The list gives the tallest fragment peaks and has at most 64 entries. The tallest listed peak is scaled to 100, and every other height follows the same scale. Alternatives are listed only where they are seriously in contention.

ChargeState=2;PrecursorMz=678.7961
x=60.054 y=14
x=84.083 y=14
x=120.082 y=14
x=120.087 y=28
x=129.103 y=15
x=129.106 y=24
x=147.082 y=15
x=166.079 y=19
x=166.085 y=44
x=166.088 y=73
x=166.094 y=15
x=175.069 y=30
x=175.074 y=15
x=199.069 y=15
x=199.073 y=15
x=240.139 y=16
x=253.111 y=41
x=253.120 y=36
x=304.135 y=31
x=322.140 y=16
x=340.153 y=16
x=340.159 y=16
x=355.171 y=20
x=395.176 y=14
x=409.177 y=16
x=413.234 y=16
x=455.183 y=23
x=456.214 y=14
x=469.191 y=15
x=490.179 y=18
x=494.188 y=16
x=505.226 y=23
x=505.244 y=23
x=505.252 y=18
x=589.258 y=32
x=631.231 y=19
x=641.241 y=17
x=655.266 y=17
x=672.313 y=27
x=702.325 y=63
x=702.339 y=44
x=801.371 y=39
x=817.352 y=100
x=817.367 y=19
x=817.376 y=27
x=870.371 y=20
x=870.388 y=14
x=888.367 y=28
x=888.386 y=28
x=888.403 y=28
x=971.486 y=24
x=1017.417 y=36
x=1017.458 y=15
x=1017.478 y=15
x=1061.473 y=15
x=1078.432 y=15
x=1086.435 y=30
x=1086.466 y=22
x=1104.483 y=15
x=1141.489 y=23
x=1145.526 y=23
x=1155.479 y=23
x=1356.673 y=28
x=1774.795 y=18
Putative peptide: SEKEDIDAESSF
Match probability: 99%
Other contenders: none
Modified residues: none; Chemical formula: C56H85N13O26; Calculated monoisotopic mass: 1355.5729 Da; Precursor mass error: +3.5 ppm; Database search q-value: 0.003; From protein: Cullin-2 (CUL2, Q13617); Location: 627-638; Observed mass: 1355.578 Da; Order taken from the database: S1-D5
Matched peaks: 120.082 is immonium F; 166.085 is y1; 199.073 is b2-18; 253.120 is y2; 322.140 is y3-18; 340.153 is y3; 409.177 is b7^2; 456.214 is b4-18; 469.191 is y4; 589.258 is b5; 655.266 is y6; 702.325 is b6; 817.352 is b7; 870.388 is b8-18; 888.403 is b8; 1017.417 is b9; 1086.466 is b10-18; 1104.483 is b10

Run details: This one is from Homo sapiens. Sample conditions: strain: LCL 721.220; material: B-lymphoblast cell line; genotype: HLA-B*44:05 with tapasin; extract: MHC class I immunoaffinity purified peptides, acid eluted; fraction: 1. Protease: none. The instrument used was TripleTOF 5600.